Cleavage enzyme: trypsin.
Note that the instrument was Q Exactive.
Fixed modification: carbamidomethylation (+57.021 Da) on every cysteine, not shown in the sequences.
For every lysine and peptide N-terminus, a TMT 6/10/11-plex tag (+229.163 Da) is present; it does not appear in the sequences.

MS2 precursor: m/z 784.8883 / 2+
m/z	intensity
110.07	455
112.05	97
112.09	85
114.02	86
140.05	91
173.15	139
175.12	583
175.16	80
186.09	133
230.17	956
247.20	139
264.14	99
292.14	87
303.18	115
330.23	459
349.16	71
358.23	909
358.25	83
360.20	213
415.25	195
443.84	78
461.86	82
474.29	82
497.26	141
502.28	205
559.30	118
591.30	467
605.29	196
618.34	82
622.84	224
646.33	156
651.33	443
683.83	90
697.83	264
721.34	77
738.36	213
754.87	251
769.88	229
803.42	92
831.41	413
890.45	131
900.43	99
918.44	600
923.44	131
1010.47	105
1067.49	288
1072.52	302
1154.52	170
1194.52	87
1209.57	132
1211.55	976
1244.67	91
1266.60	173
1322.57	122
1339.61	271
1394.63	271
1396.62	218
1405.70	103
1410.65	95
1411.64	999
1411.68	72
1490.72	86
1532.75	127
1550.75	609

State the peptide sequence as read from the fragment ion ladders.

The precursor appears at m/z 784.8883 with charge 2+; its neutral mass is 1567.762 Da.

y ladder, starting at 19.018 for water plus a proton, read from the C-terminus:
y1 175.12: +156.10 = R
y2 303.18: +128.06 = Q
y3 360.20: +57.02 = G
y4 497.26: +137.06 = H
y6 651.33: +154.07 = perhaps G + P (order unknown)
y7 738.36: +87.03 = S
y9 923.44: +185.08 = perhaps A + N, or G + Q (order unknown)
y10 1010.47: +87.03 = S
y11 1067.49: +57.02 = G
y12 1154.52: +87.03 = S
y13 1211.55: +57.03 = G
From: last y ion; to: whole peptide (MH+); difference: 357.22 = Q with the terminal +229.16

We read the b series from the N-terminus, starting from a proton (1.007):
b1 358.23: +357.22 = Q with the terminal +229.16
b2 415.25: +57.02 = G
b3 502.28: +87.03 = S
b4 559.30: +57.02 = G
b5 646.33: +87.03 = S
b7 831.41: +185.08 = perhaps A + N, or G + Q (order unknown)
b8 918.44: +87.03 = S
b10 1072.52: +154.08 = perhaps G + P (order unknown)
b11 1209.57: +137.05 = H
b12 1266.60: +57.03 = G
From the last b ion to the whole peptide (MH+ - H2O): 284.16 = perhaps Q + R (order unknown)

These steps get as far as QGSGS[gap 185.08]S[gap 154.08]HGQR, leaving the gaps open.

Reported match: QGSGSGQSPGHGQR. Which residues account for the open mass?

The gap of 185.08 is GQ, calculated 185.080.
The gap of 154.08 is PG, calculated 154.074.
The peptide's calculated mass is 1567.765 Da.

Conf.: very strong, 99%
Fragment assignments:
* 110.07 = imm(H)
* 112.09 = imm(R-NH3)
* 175.12 = y1
* 186.09 = GQ internal
* 230.17 = intact tag
* 292.14 = PGH internal
* 303.18 = y2
* 330.23 = a1
* 349.16 = PGHG internal
* 358.23 = b1
* 360.20 = y3
* 415.25 = b2
* 474.29 = a3
* 497.26 = y4
* 502.28 = b3
* 559.30 = b4
* 605.29 = b11++
* 618.34 = a5
* 646.33 = b5
* 651.33 = y6
* 697.83 = b13++
* 721.34 = y7-NH3
* 738.36 = y7
* 803.42 = a7
* 831.41 = b7
* 890.45 = a8
* 900.43 = b8-H2O
* 918.44 = b8
* 923.44 = y9
* 1010.47 = y10
* 1067.49 = y11
* 1072.52 = b10
* 1154.52 = y12
* 1194.52 = y13-NH3
* 1209.57 = b11
* 1211.55 = y13
* 1266.60 = b12